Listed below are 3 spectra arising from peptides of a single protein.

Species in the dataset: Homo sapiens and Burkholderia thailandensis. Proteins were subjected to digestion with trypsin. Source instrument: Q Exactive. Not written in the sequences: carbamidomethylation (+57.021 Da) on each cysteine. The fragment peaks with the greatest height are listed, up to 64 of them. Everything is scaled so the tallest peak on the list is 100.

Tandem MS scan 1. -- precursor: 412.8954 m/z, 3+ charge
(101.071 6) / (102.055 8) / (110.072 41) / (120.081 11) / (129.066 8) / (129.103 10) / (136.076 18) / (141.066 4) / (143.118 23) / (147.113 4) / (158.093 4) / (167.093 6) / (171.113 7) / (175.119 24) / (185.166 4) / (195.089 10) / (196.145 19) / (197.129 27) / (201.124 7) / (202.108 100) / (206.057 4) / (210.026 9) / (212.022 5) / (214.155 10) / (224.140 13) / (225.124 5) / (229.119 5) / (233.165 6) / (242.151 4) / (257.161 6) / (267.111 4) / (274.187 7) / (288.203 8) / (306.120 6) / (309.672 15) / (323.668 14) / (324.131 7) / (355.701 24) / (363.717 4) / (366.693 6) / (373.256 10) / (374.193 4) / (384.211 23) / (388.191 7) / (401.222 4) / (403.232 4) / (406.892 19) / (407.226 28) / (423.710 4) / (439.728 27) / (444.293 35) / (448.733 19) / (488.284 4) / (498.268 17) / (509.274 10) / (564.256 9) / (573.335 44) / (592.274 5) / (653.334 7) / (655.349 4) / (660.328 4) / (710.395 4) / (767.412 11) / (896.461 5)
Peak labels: 175.119: y1 +R, 274.187: y2 +V, 373.256: y3 +V, 444.293: y4 +A, 573.335: y5 +E, 710.395: y6 +H, 355.701: y6++, 767.412: y7 +G, 384.211: y7++, 896.461: y8 +E, 448.733: y8++, 498.268: y9++ +V, 242.151: b2 +QL, 158.093: y1-NH3, 257.161: y2-NH3, 439.728: y8-H2O++, 224.140: b2-H2O, 225.124: b2-NH3, 509.274: b5-H2O, 323.668: b6-H2O++, 388.191: b7-H2O++, 423.710: b8-H2O++, 101.071: a1, 214.155: a2, 406.892: p-H2O+++, 143.118: AV-CO internal, 167.093: GH-CO internal, 171.113: AV internal, 195.089: GH internal, 201.124: VE-CO internal, 229.119: VE internal, 267.111: HE internal, 306.120: EGH-H2O internal, 324.131: EGH internal, 102.055: Imm-E, 110.072: Imm-H, 407.226: p-H2O+++ isotope
Candidate sequences:
* QLVEGHEAVVR - 0.99

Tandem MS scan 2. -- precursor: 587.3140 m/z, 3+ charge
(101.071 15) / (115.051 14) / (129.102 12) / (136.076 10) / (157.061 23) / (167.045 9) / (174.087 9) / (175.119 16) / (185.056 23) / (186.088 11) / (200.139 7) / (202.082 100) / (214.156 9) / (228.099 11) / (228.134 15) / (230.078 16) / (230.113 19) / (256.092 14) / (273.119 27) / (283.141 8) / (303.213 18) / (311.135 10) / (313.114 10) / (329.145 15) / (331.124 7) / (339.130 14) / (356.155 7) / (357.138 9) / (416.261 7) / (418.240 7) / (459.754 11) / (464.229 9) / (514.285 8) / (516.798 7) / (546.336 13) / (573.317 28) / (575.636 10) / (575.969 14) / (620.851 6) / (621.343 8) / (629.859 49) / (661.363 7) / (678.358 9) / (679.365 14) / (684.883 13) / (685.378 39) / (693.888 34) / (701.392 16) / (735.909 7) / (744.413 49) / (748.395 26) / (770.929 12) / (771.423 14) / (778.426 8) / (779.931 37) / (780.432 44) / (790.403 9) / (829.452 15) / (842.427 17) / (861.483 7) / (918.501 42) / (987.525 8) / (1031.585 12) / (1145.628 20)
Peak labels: 303.213: y2 +RK, 418.240: y3 +D, 546.336: y4 +K, 661.363: y5 +D, 748.395: y6 +S, 861.483: y7 +I, 918.501: y8 +G, 459.754: y8++, 1031.585: y9 +I, 1145.628: y10 +N, 573.317: y10++, 629.859: y11++ +I, 693.888: y12++ +Q, 744.413: y13++ +T, 779.931: y14++ +A, 202.082: b2 +SN, 273.119: b3 +A, 129.102: y1-H2O, 620.851: y11-H2O++, 621.343: y11-NH3++, 684.883: y12-H2O++, 685.378: y12-NH3++, 770.929: y14-H2O++, 771.423: y14-NH3++, 185.056: b2-NH3, 256.092: b3-NH3, 356.155: b4-H2O, 357.138: b4-NH3, 174.087: a2, 186.088: NA internal, 200.139: IN-CO internal, 228.134: IN internal, 230.113: TQ internal, 101.071: Imm-Q, 780.432: y14++ isotope
Candidate sequences:
* SNATQINIGISDKDRK - 0.99

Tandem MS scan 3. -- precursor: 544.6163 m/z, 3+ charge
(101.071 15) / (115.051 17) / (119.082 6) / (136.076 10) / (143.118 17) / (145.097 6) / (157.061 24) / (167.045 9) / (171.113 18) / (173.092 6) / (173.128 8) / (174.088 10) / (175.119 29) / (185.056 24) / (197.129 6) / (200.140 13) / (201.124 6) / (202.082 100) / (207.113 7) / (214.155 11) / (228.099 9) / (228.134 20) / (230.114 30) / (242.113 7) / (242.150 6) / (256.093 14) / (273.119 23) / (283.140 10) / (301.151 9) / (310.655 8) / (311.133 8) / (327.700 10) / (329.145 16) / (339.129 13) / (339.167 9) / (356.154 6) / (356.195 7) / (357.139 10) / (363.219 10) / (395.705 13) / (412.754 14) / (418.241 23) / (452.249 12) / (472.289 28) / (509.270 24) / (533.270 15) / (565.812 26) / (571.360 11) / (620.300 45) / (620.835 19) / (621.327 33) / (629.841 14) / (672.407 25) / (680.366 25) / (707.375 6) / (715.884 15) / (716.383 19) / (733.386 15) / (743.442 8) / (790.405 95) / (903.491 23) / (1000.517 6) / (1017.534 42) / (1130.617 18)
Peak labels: 175.119: y1 +R, 418.241: y3 +KD, 533.270: y4 +D, 620.300: y5 +S, 310.655: y5++, 733.386: y6 +I, 790.405: y7 +G, 395.705: y7++, 903.491: y8 +I, 452.249: y8++, 1017.534: y9 +N, 509.270: y9++, 1130.617: y10 +I, 565.812: y10++, 629.841: y11++ +Q, 680.366: y12++ +T, 715.884: y13++ +A, 202.082: b2 +SN, 273.119: b3 +A, 620.835: y11-H2O++, 621.327: y11-NH3++, 707.375: y13-NH3++, 185.056: b2-NH3, 256.093: b3-NH3, 356.154: b4-H2O, 357.139: b4-NH3, 174.088: a2, 143.118: IG-CO internal, 145.097: AT-CO internal, 171.113: IG internal, 173.092: AT internal, 173.128: IS-CO internal, 200.140: IN-CO internal, 201.124: IS internal, 214.155: QI-CO internal, 228.134: IN internal, 230.114: TQ internal, 242.150: QI internal, 283.140: ATQ-H2O internal, 301.151: ATQ internal, 356.195: QIN internal, 101.071: Imm-Q, 716.383: y13++ isotope
Candidate sequences:
* SNATQINIGISDKDR - 0.99

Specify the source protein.
Ferritin-like domain protein (C7S16_2050, A0AAW9D2T5, Burkholderia thailandensis).

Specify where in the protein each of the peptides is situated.
SNATQINIGISDKDR (24-38), SNATQINIGISDKDRK (24-39), QLVEGHEAVVR (131-141).

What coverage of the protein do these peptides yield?
covered=27; length=181 residues; coverage=15%